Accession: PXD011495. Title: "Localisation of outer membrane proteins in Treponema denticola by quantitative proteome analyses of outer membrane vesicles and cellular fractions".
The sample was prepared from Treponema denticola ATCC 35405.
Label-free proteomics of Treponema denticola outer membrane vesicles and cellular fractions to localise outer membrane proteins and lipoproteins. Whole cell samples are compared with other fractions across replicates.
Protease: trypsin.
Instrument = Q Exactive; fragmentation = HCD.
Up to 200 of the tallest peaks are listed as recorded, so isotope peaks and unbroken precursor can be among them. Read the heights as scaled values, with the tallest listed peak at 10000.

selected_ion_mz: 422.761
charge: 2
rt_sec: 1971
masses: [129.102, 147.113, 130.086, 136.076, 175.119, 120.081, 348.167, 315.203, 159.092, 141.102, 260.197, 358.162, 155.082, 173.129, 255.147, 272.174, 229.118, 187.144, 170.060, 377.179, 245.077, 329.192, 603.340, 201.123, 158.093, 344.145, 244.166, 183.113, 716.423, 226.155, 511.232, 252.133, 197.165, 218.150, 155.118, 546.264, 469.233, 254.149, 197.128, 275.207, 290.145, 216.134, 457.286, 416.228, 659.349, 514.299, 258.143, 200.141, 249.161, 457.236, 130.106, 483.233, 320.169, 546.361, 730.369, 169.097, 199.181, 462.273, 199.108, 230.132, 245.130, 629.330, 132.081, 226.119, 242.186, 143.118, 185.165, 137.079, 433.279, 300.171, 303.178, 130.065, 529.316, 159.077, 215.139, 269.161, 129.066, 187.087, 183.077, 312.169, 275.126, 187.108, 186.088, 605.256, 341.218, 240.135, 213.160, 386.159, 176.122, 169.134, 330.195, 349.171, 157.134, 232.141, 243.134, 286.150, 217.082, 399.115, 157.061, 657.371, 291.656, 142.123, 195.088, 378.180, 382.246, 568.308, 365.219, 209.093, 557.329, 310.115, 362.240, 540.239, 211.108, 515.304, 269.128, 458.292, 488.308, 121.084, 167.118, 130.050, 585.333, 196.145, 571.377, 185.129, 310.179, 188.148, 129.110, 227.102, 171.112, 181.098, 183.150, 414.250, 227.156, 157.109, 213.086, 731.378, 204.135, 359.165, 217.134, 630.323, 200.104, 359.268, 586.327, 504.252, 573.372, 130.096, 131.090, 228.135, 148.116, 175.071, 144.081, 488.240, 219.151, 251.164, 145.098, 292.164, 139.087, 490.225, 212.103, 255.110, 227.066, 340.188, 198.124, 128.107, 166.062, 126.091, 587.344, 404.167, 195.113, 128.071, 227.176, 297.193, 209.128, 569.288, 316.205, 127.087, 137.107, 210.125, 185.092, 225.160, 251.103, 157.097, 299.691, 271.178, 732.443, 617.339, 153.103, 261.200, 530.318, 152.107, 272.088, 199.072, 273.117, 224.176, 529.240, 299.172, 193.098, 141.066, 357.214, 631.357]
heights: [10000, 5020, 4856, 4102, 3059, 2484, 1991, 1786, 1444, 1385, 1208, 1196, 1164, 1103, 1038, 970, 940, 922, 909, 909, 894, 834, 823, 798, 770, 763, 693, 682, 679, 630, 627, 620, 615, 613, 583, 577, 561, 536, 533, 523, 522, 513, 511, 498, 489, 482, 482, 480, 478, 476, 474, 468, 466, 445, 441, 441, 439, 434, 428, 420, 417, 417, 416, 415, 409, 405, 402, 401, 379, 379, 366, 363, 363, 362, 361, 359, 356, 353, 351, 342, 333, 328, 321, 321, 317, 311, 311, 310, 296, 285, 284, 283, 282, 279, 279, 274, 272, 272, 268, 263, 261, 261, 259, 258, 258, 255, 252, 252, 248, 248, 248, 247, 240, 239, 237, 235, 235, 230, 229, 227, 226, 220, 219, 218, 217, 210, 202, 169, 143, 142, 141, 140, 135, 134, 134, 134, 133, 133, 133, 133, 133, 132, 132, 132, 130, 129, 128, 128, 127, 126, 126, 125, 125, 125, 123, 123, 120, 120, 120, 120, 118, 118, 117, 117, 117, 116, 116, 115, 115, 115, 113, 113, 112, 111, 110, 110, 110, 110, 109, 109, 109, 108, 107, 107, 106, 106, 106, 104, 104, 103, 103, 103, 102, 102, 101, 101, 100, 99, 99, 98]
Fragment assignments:
ion	m/z
y1-H2O+	129.10
y1+	147.11
y1-NH3+	130.09
y2+	260.20
y5+	603.34
y6+	716.42
b4-NH3+	469.23
b2+	242.19
b5-NH3+	568.31
a5+	557.33
y4+	488.31
b5+	585.33
prec-NH3++	414.25
y3+	359.27
y1-NH3+ isotope	131.09
y1+ isotope	148.12
b3-NH3+	340.19
b2-NH3+	225.16
y2+ isotope	261.20
b2-H2O+	224.18
b3+	357.21
Putative peptide: KLDEVLK
Chance of being right: 50%
Other contenders: KLVDEIK - 40%
Different peptides fit this precursor.